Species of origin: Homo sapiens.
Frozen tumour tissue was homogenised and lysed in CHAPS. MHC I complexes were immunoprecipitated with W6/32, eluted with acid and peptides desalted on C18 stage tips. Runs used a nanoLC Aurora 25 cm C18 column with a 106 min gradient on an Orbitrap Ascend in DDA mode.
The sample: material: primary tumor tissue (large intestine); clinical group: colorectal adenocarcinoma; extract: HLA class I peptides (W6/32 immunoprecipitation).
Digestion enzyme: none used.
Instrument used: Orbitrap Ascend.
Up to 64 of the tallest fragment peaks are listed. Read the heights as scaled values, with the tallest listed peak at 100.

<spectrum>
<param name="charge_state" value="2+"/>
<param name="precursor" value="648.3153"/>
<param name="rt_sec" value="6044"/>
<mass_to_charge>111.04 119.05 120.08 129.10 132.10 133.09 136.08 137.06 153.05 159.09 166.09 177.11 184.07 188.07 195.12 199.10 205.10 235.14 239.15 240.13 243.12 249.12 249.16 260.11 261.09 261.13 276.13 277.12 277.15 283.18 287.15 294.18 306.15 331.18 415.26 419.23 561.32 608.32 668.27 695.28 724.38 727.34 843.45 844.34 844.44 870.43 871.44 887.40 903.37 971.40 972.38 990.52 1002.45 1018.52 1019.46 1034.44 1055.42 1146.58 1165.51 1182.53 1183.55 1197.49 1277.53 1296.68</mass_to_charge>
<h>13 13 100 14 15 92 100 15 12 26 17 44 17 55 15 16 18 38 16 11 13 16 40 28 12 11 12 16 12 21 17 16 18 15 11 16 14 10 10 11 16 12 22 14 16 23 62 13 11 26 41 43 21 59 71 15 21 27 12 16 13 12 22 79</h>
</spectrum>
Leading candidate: LYQRYFFQM
P(correct): 0.99
Formula: C63H86N14O14S; Monoisotopic mass: 1294.6169 Da; Matched intensity: 40%; Protein's organism: Homo sapiens; Neutral mass: 1294.616 Da
Annotation: 120.08 -> immonium F; 136.08 -> immonium Y; 249.16 -> a2; 260.11 -> y2-H2O; 261.09 -> y2-NH3; 277.15 -> b2; 561.32 -> b4; 724.38 -> b5; 843.45 -> a6; 871.44 -> b6; 990.52 -> a7; 1002.45 -> y7-NH3; 1018.52 -> b7; 1019.46 -> y7; 1146.58 -> b8; 1165.51 -> y8-NH3; 1182.53 -> y8